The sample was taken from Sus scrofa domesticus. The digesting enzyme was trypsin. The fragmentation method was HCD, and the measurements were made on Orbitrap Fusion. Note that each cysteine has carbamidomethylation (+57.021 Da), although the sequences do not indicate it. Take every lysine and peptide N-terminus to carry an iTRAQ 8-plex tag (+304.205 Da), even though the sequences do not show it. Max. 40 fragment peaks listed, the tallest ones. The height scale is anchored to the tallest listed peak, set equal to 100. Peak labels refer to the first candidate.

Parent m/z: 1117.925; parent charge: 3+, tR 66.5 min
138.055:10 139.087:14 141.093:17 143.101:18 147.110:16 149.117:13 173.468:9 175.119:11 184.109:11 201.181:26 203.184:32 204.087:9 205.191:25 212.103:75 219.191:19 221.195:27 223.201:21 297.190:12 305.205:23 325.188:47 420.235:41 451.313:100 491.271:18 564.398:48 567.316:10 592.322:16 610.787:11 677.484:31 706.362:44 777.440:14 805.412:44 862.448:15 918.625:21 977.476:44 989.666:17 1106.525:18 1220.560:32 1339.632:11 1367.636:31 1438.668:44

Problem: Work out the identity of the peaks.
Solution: 451.313 [y1 +K], 564.398 [y2 +L], 677.484 [y3 +L], 420.235 [b1 +D], 491.271 [b2 +A], 592.322 [b3 +T], 706.362 [b4 +N], 862.448 [b6 +VG], 977.476 [b7 +D], 1106.525 [b8 +E], 1220.560 [b10 +GG], 1367.636 [b11 +F], 1438.668 [b12 +A], 1339.632 [a11], 212.103 [int. PN], 325.188 [int. PNI]

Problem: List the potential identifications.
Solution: DATNVGDEGGFAPNILENNEALELLK [confident]

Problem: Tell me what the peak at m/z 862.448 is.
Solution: That's b6 at m/z 862.448, in other words the first 6 residues (DATNVG), charge 1+.